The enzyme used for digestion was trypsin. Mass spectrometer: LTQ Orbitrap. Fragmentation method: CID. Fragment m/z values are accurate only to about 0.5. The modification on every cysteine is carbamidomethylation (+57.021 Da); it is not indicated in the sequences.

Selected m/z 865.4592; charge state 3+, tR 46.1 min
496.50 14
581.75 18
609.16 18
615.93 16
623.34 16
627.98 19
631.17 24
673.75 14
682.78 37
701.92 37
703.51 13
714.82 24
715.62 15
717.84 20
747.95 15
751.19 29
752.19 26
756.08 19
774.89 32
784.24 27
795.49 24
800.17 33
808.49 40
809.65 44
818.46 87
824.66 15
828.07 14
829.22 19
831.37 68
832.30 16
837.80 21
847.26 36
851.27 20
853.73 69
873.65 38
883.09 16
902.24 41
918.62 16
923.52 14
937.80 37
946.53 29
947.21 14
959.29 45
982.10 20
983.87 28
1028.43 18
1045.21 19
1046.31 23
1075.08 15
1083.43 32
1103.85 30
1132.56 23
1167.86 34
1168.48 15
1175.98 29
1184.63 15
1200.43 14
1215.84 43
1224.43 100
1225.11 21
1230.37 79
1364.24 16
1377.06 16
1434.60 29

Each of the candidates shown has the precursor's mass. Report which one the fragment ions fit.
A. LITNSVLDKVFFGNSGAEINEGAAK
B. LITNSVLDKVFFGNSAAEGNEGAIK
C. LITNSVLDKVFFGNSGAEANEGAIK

C; LITNSVLDKVFFGNSGAEANEGAIK. Matched b and y ions stand at 22 for A, 23 for B and 27 for C.

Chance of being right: 99%
Fragment annotation: 609.16 = y13(2+); 615.93 = b11(2+); 631.17 = y6; 673.75 = y14-18(2+); 682.78 = y14(2+); 717.84 = b13(2+); 756.08 = y15(2+); 774.89 = b14(2+); 818.46 = b15(2+); 831.37 = y8; 832.30 = y8 iso1; 837.80 = b16-18(2+); 847.26 = b16(2+); 902.24 = y9; 937.80 = b18-18(2+); 959.29 = y10; 983.87 = y19(2+); 1046.31 = y11; 1083.43 = b10; 1103.85 = b21(2+); 1132.56 = b22(2+); 1167.86 = b23(2+); 1184.63 = y23(2+); 1224.43 = b24(2+); 1434.60 = b13